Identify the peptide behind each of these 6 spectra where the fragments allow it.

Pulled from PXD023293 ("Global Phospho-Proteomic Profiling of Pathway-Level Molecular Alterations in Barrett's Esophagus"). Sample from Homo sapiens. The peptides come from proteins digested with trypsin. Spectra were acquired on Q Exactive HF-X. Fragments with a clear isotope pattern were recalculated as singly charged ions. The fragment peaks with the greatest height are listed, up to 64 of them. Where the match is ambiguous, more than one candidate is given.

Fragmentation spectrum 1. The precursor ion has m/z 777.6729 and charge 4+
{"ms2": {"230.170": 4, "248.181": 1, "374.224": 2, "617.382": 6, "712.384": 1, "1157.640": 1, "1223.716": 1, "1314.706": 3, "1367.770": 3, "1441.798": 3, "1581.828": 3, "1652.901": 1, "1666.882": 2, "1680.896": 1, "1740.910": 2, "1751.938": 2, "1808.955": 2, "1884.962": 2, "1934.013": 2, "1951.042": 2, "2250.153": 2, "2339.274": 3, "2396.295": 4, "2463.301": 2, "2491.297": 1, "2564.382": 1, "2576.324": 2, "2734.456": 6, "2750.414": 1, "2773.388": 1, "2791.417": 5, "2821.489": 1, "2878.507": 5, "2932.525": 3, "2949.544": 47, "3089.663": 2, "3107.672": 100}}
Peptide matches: {"[+229.1629]-GSP[+15.9949]GPAGPK[+229.1629]GSP[+15.9949]GEAGRP[+15.9949]GEAGLP[+15.9949]GAK[+229.1629]": 0.35, "another sequence or form": 0.65}
Ion assignments: 3107.672 = prec | 2734.456 = y25 | 617.382 = y4 | 2396.295 = y21 | 230.170 = tag ion | 2339.274 = y20 | 1441.798 = y13 | 1367.770 = b11 | 1740.910 = y16 | 374.224 = b2 | 1884.962 = y18 | 1666.882 = b14 | 2463.301 = a23 | 2250.153 = b20 | 1951.042 = b17 | 1934.013 = b17-NH3 | 2564.382 = y23 | 1223.716 = b9 | 2491.297 = b23 | 1157.640 = y10 | 712.384 = b6 | 2821.489 = y26

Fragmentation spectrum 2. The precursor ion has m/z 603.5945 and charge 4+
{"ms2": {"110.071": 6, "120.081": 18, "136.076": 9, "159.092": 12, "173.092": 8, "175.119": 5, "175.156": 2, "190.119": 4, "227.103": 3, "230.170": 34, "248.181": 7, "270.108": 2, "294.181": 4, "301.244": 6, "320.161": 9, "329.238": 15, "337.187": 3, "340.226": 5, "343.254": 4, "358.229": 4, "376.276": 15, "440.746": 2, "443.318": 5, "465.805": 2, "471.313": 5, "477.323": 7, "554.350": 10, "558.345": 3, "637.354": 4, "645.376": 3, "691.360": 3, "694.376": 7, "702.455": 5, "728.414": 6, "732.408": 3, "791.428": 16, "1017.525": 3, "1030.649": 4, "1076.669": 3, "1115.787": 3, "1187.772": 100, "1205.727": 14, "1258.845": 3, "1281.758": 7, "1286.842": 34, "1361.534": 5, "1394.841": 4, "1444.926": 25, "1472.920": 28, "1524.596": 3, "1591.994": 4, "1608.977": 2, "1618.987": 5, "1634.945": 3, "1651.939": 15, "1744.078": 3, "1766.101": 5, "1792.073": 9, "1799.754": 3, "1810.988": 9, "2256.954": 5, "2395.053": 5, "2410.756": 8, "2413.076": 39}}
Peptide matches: {"[+229.1629]-VPQPGN[+0.9840]TK[+229.1629]IPEPGC[+57.0215]TK[+229.1629]": 0.90}
Precursor error: -0.4 ppm; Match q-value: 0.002; Species: Homo sapiens
Ion assignments: 230.170 = tag ion | 791.428 = y5 | 376.276 = y1 | 329.238 = b1 | 554.350 = b3 | 477.323 = y2 | 1281.758 = b8 | 694.376 = y4 | 301.244 = a1 | 637.354 = y3 | 1394.841 = b9 | 1017.525 = y7

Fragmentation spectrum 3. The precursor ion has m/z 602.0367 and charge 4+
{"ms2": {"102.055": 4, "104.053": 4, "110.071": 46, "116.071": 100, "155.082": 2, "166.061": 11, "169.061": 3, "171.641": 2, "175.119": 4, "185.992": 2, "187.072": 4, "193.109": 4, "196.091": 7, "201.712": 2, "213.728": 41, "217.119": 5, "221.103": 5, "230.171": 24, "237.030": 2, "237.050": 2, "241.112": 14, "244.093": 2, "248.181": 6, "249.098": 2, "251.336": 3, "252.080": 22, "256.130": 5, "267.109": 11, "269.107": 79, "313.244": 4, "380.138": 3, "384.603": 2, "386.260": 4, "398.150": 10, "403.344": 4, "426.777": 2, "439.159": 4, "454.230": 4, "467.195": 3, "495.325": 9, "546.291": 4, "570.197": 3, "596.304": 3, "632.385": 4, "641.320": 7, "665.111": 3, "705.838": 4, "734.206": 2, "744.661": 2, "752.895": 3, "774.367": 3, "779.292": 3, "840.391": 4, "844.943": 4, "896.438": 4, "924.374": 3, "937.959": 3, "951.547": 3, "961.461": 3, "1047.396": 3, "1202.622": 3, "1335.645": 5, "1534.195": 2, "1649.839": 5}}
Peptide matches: {"MHEGDEGPGHHHK[+229.1629]PGLGEGTP": 0.90}
Precursor error: -0.2 ppm; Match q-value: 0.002; Species: Homo sapiens
Ion assignments: 116.071 = y1 | 269.107 = b2 | 110.071 = imm(H) | 230.171 = tag ion | 241.112 = a2 | 267.109 = internal-HE | 398.150 = b3 | 495.325 = internal-HK[+229.1629] | 217.119 = y2 | 256.130 = y3-H2O | 104.053 = imm(M) | 632.385 = internal-HHK[+229.1629] | 439.159 = internal-HEGD | 844.943 = y15-H2O++ | 102.055 = imm(E) | 187.072 = internal-EG | 454.230 = internal-PGLGE | 380.138 = b3-H2O | 570.197 = b5 | 1047.396 = b10 | 169.061 = internal-EG-H2O | 155.082 = internal-GP | 249.098 = internal-HE-H2O | 244.093 = internal-GEG

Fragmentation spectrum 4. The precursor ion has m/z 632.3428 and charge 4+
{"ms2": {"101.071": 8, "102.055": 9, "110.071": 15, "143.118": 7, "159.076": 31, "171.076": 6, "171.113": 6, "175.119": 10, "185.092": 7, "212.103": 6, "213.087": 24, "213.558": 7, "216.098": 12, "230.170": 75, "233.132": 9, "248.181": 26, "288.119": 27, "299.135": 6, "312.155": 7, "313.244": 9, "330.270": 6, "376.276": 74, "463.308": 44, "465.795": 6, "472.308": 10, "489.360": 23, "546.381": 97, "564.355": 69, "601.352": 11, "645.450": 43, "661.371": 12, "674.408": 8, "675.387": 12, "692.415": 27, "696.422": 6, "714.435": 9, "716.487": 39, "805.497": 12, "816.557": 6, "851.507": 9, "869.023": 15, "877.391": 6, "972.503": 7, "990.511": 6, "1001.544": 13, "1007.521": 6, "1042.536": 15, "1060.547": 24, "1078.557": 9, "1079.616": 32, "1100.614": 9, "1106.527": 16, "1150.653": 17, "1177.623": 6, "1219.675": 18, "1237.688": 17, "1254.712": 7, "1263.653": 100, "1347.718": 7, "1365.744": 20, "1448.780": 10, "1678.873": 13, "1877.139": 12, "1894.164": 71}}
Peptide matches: {"SAELNK[+229.1629]EVSTNTAM[+15.9949]IQTSK[+229.1629]": 0.99}
Precursor error: +0.3 ppm; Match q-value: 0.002; Species: Homo sapiens
Ion assignments: 230.170 = tag ion | 376.276 = y1 | 564.355 = y3 | 463.308 = y2 | 159.076 = b2 | 692.415 = y4 | 288.119 = b3 | 1001.544 = b7 | 805.497 = y5 | 675.387 = y4-NH3 | 601.352 = internal-NK[+229.1629]E | 714.435 = internal-ELNK[+229.1629] | 102.055 = imm(E) | 1100.614 = b8 | 101.071 = imm(Q) | 674.408 = y4-H2O

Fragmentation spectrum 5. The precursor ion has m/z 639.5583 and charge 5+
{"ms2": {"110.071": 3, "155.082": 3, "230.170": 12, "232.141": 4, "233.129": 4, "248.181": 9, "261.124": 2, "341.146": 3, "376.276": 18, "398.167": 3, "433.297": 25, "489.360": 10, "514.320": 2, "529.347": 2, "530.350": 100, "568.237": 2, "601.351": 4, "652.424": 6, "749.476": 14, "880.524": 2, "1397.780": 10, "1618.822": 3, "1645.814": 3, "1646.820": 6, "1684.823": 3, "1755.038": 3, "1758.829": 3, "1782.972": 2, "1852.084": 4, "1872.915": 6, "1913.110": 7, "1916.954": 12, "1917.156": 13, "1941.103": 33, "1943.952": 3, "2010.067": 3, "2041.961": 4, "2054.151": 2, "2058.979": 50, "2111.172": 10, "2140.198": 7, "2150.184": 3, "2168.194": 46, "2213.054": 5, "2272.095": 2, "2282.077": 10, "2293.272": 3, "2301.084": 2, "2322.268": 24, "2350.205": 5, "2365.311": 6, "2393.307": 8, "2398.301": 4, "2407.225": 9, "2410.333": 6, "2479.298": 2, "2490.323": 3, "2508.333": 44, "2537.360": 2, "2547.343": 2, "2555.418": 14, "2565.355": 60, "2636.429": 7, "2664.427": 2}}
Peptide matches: {"[+229.1629]-GGLGSP[+15.9949]GPK[+229.1629]GDK[+229.1629]GEP[+15.9949]GGPGADGVPGK[+229.1629]": 0.65, "another sequence or form": 0.35}
Ion assignments: 530.350 = y3 | 2565.355 = b22 | 2168.194 = b17 | 2508.333 = b21 | 1941.103 = b14 | 433.297 = y2 | 2322.268 = b19 | 376.276 = y1 | 230.170 = tag ion | 2111.172 = b16 | 1397.780 = b11 | 2393.307 = b20 | 2636.429 = a23 | 2140.198 = a17 | 1913.110 = a14 | 2365.311 = a20 | 601.351 = b5 | 398.167 = internal-PGADG | 2150.184 = b17-H2O | 2490.323 = b21-H2O | 1755.038 = b12 | 155.082 = internal-GP | 341.146 = internal-PGAD | 2547.343 = b22-H2O | 2537.360 = a22 | 2054.151 = b15 | 2664.427 = b23 | 514.320 = b4

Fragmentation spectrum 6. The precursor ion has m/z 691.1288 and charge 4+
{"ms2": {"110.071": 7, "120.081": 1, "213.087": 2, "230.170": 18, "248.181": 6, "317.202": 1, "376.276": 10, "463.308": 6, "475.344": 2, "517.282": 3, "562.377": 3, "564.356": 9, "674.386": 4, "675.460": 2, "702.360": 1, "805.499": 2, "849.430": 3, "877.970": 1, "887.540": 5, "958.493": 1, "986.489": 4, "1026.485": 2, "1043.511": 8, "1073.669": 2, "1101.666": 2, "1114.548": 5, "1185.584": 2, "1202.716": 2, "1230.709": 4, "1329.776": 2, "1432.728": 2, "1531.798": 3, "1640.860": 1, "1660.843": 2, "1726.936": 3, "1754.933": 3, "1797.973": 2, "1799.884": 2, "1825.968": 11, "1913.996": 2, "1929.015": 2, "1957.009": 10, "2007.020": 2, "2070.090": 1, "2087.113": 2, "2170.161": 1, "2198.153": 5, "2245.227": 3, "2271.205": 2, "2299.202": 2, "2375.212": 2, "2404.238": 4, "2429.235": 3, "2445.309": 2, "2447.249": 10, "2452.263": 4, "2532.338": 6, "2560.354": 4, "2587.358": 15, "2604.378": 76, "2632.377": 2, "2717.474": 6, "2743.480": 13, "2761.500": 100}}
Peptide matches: no peptide assigned